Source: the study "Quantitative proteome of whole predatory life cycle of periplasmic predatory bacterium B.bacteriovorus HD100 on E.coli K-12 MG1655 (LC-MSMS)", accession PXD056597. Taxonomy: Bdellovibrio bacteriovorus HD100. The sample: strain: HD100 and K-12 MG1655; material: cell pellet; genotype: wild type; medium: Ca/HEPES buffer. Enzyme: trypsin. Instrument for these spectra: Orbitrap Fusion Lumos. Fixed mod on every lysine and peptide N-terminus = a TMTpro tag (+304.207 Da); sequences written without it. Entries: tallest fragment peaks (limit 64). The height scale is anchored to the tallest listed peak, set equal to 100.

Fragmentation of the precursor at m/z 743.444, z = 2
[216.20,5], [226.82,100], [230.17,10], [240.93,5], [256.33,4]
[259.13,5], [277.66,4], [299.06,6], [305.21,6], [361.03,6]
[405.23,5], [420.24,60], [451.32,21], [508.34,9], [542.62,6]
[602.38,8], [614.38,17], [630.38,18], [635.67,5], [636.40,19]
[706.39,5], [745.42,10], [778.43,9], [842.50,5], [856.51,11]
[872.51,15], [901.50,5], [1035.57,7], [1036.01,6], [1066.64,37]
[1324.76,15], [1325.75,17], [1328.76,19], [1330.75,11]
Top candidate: DPLIEYK (confidence 85%)
PTMs: only the fixed ones
Chemical formula: C57[13C]14H114N10[15N]4O19
Theoretical neutral mass: 1484.8736 Da
Matched intensity: 41%
Cleavages seen: 4 of 6
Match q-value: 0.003
Source protein: Protein translocase subunit SecA (secA, Q6MR29)
Taxon: Bdellovibrio bacteriovorus
Precursor neutral mass: 1484.873 Da
Order taken from the database: P2-L3, I4-E5
Fragment assignments: cleaved tag (305.21), b1 (420.24), y1 (451.32), a3 (602.38), y2 (614.38), b3 (630.38), y4 (856.51), b5 (872.51), b6 (1035.57), y6 (1066.64)